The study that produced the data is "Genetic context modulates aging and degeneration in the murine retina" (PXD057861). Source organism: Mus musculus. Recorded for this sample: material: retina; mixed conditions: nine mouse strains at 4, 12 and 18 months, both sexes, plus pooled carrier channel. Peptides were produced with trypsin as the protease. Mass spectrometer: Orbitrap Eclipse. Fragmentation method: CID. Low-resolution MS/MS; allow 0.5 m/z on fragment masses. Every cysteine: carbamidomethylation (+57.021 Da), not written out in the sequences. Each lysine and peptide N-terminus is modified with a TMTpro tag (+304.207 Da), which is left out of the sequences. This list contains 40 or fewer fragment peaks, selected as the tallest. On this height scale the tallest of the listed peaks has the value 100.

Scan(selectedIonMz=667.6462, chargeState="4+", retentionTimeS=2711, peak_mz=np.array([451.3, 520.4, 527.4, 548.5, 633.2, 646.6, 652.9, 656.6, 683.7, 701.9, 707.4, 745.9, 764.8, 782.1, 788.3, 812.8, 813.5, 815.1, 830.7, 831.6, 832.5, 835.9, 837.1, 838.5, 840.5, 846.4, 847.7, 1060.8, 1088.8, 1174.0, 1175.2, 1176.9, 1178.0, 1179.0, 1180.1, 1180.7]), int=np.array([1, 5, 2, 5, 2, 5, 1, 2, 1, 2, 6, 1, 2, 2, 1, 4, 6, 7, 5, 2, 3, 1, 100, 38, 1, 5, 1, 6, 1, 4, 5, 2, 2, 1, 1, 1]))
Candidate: AGSSKPEASRPLTTGAPK
Match probability: 99%
PTMs: only the fixed ones; Calculated monoisotopic mass: 2666.5537 Da; Bond coverage: 3 of 17; Measured neutral mass: 2666.556 Da
Labelled peaks:
- y(2), 548.5
- y(13)^2+, 815.1
- b(10)^3+, 527.4
- b(16)^2+, 1060.8